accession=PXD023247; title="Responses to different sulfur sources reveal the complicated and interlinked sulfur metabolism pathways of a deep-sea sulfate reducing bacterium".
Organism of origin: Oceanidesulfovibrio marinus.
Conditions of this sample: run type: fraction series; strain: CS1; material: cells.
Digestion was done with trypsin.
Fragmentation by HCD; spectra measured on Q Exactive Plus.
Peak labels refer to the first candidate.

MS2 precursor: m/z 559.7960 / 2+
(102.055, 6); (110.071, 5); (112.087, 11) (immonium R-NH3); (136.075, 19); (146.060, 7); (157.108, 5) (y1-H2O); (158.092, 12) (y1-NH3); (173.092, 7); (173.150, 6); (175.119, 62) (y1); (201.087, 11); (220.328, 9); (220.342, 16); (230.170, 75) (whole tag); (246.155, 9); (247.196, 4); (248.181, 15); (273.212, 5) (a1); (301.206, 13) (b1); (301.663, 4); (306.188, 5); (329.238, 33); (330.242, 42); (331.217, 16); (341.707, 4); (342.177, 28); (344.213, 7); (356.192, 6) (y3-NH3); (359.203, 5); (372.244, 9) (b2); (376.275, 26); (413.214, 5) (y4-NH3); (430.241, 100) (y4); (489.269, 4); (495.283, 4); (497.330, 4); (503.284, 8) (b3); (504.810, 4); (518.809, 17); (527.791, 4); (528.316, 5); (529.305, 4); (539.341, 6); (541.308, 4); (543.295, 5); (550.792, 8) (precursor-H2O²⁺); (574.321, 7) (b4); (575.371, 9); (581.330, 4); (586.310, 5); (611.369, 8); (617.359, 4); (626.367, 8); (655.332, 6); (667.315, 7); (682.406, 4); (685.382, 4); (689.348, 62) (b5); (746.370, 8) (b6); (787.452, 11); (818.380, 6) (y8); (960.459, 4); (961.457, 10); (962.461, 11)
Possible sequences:
  (tmt)-AAMADGPTR [very strong, 99%]
Molecular formula: C43[13C]4H80N13[15N]O15S | Precursor mass error: +1.9 ppm | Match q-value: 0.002 | Protein's organism: Oceanidesulfovibrio marinus | Measured neutral mass: 1117.577 Da | Peptide ends: one end was not made by the enzyme